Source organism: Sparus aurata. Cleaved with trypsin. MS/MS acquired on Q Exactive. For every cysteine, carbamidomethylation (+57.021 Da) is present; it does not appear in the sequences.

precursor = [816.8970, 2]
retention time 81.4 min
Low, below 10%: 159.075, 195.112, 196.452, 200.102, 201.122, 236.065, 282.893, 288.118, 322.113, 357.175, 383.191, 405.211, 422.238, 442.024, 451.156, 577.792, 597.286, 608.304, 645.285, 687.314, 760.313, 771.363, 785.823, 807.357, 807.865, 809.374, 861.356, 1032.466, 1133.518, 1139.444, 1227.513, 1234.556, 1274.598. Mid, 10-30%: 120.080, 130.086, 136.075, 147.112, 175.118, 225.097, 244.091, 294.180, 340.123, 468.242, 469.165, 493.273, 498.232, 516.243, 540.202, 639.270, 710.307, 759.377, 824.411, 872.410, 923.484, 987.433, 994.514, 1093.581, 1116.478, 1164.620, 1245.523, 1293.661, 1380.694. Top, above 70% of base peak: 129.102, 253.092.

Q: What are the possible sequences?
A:
1. DHSEAVAVGAVESSFK - 99%

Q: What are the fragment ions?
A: {"y1": 147.112, "y2": 294.180, "y4": 468.242, "y5": 597.286, "y8": 824.411, "y9": 923.484, "y10": 994.514, "y11": 1093.581, "y12": 1164.620, "y13": 1293.661, "y14": 1380.694, "y15++": 759.377, "b2": 253.092, "b3": 340.123, "b4": 469.165, "b5": 540.202, "b6": 639.270, "b7": 710.307, "b8": 809.374, "y1-H2O": 129.102, "y1-NH3": 130.086, "b3-H2O": 322.113, "b4-H2O": 451.156, "b13-H2O": 1234.556, "a2": 225.097, "int(SEA)": 288.118, "int(GAVE)": 357.175, "immonium F": 120.080}